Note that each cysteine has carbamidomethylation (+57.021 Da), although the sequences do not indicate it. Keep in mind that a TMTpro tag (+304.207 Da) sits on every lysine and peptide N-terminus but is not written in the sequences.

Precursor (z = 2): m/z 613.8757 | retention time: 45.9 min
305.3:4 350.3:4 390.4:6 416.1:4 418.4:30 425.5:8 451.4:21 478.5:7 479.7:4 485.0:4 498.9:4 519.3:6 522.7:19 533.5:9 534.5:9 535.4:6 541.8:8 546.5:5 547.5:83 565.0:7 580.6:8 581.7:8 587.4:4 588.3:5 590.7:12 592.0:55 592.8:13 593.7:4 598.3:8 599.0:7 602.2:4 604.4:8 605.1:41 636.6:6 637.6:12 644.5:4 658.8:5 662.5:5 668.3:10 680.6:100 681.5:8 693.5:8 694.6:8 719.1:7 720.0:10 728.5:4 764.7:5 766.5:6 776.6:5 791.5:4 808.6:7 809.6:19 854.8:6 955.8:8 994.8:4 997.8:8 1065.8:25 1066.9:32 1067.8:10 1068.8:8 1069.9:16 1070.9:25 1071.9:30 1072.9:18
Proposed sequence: LEPPLTPR
Assignment confidence: probable
Formula: C50[13C]7H96N12[15N]2O15
Precursor mass error: +1.1 ppm
Share of listed intensity explained: 38%
Bonds covered: 5 of 7
Source protein: Uncharacterized protein C15orf39 (C15orf39, Q6ZRI6)
Taxon: Homo sapiens
Ion assignments:
305.3 4 ?
350.3 4 ?
390.4 6 a(1)
416.1 4 ?
418.4 30 b(1)
425.5 8 ?
451.4 21 ?
478.5 7 ?
479.7 4 ?
485.0 4 ?
498.9 4 ?
519.3 6 a(2)
522.7 19 ?
533.5 9 ?
534.5 9 ?
535.4 6 ?
541.8 8 ?
546.5 5 ?
547.5 83 b(2)
565.0 7 ?
580.6 8 ?
581.7 8 ?
587.4 4 ?
588.3 5 ?
590.7 12 ?
592.0 55 ?
592.8 13 ?
593.7 4 ?
598.3 8 ?
599.0 7 ?
602.2 4 ?
604.4 8 ?
605.1 41 p-H2O^2
636.6 6 ?
637.6 12 ?
644.5 4 b(3)
658.8 5 ?
662.5 5 y(6)-H2O
668.3 10 ?
680.6 100 y(6)
681.5 8 y(6)+i
693.5 8 ?
694.6 8 ?
719.1 7 ?
720.0 10 ?
728.5 4 ?
764.7 5 ?
766.5 6 ?
776.6 5 ?
791.5 4 y(7)-H2O
808.6 7 ?
809.6 19 y(7)
854.8 6 b(5)
955.8 8 b(6)
994.8 4 ?
997.8 8 ?
1065.8 25 ?
1066.9 32 ?
1067.8 10 ?
1068.8 8 ?
1069.9 16 ?
1070.9 25 ?
1071.9 30 ?
1072.9 18 ?

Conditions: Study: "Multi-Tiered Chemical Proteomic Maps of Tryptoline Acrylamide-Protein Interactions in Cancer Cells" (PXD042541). The material is from Homo sapiens. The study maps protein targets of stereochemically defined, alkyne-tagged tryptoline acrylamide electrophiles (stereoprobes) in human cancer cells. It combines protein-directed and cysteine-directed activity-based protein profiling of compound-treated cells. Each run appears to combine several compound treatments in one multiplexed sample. Conditions of this sample: strain: Ramos; material: cells. Digestion: trypsin. Fragmentation was carried out by CID. Expect fragment mass errors of up to 0.5 m/z.